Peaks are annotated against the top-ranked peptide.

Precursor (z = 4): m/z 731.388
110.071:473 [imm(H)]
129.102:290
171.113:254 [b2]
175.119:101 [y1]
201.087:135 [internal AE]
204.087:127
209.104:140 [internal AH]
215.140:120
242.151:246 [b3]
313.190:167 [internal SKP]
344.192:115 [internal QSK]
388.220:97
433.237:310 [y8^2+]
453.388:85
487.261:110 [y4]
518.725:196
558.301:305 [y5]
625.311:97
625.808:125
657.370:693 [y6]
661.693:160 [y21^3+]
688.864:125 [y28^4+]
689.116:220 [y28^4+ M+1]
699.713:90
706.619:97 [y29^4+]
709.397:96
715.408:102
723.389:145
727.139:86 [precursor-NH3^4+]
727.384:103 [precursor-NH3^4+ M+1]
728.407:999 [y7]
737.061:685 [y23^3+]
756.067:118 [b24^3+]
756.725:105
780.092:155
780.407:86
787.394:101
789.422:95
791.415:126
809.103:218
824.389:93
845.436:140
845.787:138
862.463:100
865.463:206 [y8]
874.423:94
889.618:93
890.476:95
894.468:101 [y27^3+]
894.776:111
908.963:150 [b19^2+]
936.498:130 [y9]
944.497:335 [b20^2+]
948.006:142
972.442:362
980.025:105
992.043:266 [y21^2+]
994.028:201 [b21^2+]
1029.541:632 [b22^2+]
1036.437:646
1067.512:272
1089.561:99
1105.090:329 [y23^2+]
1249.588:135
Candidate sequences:
* VAAEQSKPEGPQGARPGGVAVAHAVASQPR (90%)
Molecular formula: C124H204N42O40 | Theoretical neutral mass: 2921.5220 Da | Protein: Oxidoreductase, 2OG-Fe(II) oxygenase family protein (TGME49_290920, S8G8I7) | Residues: 381-410 | Order not fixed by the main ion series: E4-K7, P8-E9, G10-V19, S27-P29

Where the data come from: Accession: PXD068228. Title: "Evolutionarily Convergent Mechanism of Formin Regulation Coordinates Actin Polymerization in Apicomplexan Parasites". Taxonomy: Toxoplasma gondii ME49. Recorded for this sample: strain: ME49; extract: in-gel tryptic digest. Cleaved with trypsin. The experiment used Orbitrap Eclipse as its mass spectrometer.